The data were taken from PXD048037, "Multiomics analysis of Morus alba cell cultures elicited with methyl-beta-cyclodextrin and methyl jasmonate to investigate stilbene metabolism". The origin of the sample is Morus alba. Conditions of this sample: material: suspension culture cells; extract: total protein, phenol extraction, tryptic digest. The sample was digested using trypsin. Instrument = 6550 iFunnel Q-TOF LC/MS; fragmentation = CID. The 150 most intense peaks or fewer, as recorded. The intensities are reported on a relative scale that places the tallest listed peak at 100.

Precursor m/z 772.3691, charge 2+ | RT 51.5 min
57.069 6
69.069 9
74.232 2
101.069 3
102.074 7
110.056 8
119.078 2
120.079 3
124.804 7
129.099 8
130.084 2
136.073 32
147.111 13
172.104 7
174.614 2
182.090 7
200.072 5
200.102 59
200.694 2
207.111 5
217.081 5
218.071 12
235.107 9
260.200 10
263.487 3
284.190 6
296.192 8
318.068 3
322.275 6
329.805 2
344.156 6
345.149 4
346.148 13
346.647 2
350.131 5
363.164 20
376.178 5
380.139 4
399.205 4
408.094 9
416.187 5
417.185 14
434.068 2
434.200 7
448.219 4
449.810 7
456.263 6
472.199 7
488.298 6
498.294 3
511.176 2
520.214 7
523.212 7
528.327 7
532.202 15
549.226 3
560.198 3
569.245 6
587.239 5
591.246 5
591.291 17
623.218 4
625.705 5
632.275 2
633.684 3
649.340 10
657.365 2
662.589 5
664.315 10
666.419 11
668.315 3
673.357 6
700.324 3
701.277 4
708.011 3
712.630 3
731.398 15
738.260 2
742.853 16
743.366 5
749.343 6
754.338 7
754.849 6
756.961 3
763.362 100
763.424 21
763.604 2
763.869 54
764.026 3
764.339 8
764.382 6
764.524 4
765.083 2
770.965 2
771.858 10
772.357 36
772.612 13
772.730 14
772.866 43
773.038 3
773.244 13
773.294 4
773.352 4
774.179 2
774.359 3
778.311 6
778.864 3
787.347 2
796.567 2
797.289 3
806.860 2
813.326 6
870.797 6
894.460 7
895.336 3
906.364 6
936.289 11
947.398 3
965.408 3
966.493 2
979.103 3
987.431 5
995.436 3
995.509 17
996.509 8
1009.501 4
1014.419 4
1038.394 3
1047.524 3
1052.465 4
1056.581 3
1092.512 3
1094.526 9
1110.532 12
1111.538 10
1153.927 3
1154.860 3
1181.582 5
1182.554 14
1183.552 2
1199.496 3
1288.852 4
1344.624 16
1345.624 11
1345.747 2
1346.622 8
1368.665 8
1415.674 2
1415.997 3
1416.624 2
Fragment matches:
147.111 → y1
260.200 → y2
488.298 → y4
731.398 → y6
894.460 → y7
995.509 → y8
1110.532 → y9
1181.582 → y10
591.291 → y10++
1344.624 → y11
1415.674 → y12
200.102 → b2
363.164 → b3
434.200 → b4
549.226 → b5
813.326 → b7
130.084 → y1-NH3
1092.512 → y9-H2O
664.315 → y11-NH3++
182.090 → b2-H2O
345.149 → b3-H2O
416.187 → b4-H2O
417.185 → b4-NH3
532.202 → b5-NH3
632.275 → b6-H2O
1038.394 → b9-H2O
101.069 → a1
763.362 → p-H2O++
207.111 → internal-AY-CO
217.081 → internal-DT
235.107 → internal-AY
350.131 → internal-YAD
472.199 → internal-NEDL
136.073 → immonium Y
763.869 → p-H2O++ isotope
996.509 → y8 isotope
1111.538 → y9 isotope
1345.624 → y11 isotope
1346.622 → y11 2nd isotope
Best match: QAYADTYNEDLLK
Estimated probability: 99%
Other possibilities: nothing close
Modifications: none
Chemical formula: C68H102N16O25
Precursor mass error: +2.2 ppm
Share of listed intensity explained: 45%
Backbone bonds with an ion: 10 of 12
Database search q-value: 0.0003
Observed mass: 1542.724 Da
Order not shown by the fragments: N8-E9, D10-L11